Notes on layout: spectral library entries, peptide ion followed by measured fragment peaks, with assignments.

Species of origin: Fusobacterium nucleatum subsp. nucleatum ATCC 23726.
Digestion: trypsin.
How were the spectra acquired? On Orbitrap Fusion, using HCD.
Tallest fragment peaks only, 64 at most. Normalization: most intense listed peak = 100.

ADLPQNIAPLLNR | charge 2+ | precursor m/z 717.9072
129.102 9
136.076 28
141.102 6
147.113 11
149.171 5
156.102 7
175.119 12 y1
181.097 36
183.149 10 internal LP-28
187.072 6 b2
198.124 12 internal PQ-28
201.124 72 internal DL-28
204.135 6
211.144 8 internal LP
215.139 5
219.113 5
226.119 45 internal PQ
228.135 5 internal NI
229.119 8 internal DL
243.109 7 internal QN
248.161 12
272.136 5 y2-17
289.162 7 y2
300.156 5 b3
301.188 14
306.182 7
323.136 5
339.167 5
339.203 8 internal LPQ
340.162 37 internal PQN
356.194 5 internal QNI
361.188 7
361.245 6
425.252 9
427.198 5
436.220 5
453.247 22 internal LPQN
456.780 7
507.257 6 b5-18
510.803 5
552.315 10
559.821 11 y10-17^2
568.335 7 y10^2
595.358 11 y5-17
611.357 11
612.384 78 y5
639.352 14
665.405 5
666.396 7 y6-17
683.422 100 y6
702.416 8
740.400 6
796.506 32 y7
802.416 11
815.501 6
839.468 9
867.462 11
893.524 7 y8-17
910.549 67 y8
1021.581 13 y9-17
1038.608 18 y9
1049.576 8
1075.616 6
1135.660 35 y10
Reliability: high

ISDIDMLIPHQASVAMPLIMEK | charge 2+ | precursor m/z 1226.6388
159.092 36
173.449 18
175.119 13
183.149 21
201.123 23 b2
211.144 37
227.176 13
228.134 17
229.118 16
235.119 43
245.132 19
247.075 21
258.145 27 y2-18
276.156 17 y2
315.145 28
316.150 34 b3
324.228 31 internal LIP
360.159 55 internal IDM
363.178 28 internal PHQ
365.157 13
407.196 53 y3
429.235 15 b4
431.177 38 internal SDID
434.215 18 internal PHQA
445.247 18
447.191 15
473.243 37 internal IDML
520.281 31 y4
521.246 13 internal PHQAS
526.251 13 b5-18
544.209 19
544.263 32 b5
562.219 48
584.311 13 internal PLIME
588.273 13
602.307 32
612.323 26
620.316 24 internal PHQASV
647.308 19 a6
657.292 31 b6-18
673.346 20
675.303 93 b6
691.353 63
730.418 100 y6
788.389 41 b7
804.383 17
822.394 69
861.459 26 y7
932.495 27 y8
975.523 22
1032.532 30
1118.598 18 y10
1145.614 22
1164.592 22
1189.632 21 y11
1317.691 17 y12
1435.719 94
1459.765 16
1486.692 20
1506.756 41
1551.804 69 y14
1637.796 32
1704.897 29
1823.873 21
Reliability: high